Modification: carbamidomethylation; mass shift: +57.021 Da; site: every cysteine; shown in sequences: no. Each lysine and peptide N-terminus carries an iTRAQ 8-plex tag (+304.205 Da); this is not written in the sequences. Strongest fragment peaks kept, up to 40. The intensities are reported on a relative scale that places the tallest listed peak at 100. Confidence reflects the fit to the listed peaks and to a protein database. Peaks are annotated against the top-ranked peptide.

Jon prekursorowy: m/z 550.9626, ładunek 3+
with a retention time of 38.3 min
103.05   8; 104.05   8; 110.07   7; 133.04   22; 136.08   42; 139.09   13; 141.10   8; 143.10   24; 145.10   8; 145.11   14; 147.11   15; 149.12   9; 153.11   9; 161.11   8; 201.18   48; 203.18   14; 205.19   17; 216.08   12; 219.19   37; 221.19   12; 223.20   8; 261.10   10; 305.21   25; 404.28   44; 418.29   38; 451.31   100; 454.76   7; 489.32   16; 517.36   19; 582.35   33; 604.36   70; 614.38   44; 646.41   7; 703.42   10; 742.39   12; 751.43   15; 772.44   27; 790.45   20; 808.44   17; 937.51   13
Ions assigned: 451.31 y1 +K, 582.35 y2 +M, 418.29 b1 +L, 489.32 b2 +A, 604.36 b3 +D, 751.43 b4 +F, 808.44 b5 +G, 104.05 M immonium, 133.04 C(cam) immonium, 305.21 intact tag
Peptide matches: {"LADFGTCMK": 0.99}
PTMs: only the fixed ones
Formula: C58[13C]14H119N17[15N]2O20S2
Calculated monoisotopic mass: 1649.8731 Da
Matched intensity: 40%
Backbone bonds with an ion: 7 of 8
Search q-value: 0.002
From protein: Rho-associated protein kinase (ROCK1, A0A2U3TAX1)
Location: 216-224
Taxon: Ctenopharyngodon idella
Order not shown by the fragments: T6-C7

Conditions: Protease for the digest: trypsin. Data were collected on Q Exactive.